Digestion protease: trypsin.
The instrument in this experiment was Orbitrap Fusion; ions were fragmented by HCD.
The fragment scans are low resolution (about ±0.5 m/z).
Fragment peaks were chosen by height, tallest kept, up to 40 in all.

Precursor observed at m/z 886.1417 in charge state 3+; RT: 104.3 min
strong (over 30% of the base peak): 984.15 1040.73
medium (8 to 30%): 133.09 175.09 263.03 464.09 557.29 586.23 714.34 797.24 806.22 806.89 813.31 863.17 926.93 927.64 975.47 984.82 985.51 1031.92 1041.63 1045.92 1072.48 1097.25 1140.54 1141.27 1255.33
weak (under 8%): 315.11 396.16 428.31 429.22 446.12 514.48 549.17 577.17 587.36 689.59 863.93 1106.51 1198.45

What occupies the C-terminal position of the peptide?
R = arginine.

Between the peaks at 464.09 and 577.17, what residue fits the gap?
The step is 113.08; leucine or isoleucine (L/I) has residue mass 113.08 and matches it.

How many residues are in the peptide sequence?
Peptide length = 22 residues.

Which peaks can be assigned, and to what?
175.09: y1 +R, 557.29: y4 +IRI, 806.89: y13^2+, 863.17: y14^2+ +I, 926.93: y15^2+ +Q, 984.15: y16^2+ +N, 1040.73: y17^2+ +I, 1097.25: y18^2+ +L, 1140.54: y19^2+ +S, 1255.33: y21^2+ +DN, 263.03: b2 +FD, 464.09: b4 +NS, 577.17: b5 +L, 446.12: b4-H2O, 549.17: a5, 975.47: y16-NH3^2+ or y16-H2O^2+

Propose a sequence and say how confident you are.
FDNSLINQIENLNIQVEDIRIR [firm]

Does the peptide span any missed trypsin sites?
The peptide has 1, after R20.

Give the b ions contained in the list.
b2, b4 and b5.

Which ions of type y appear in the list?
y1, y4, y13, y14, y15, y16, y17, y18, y19 and y21.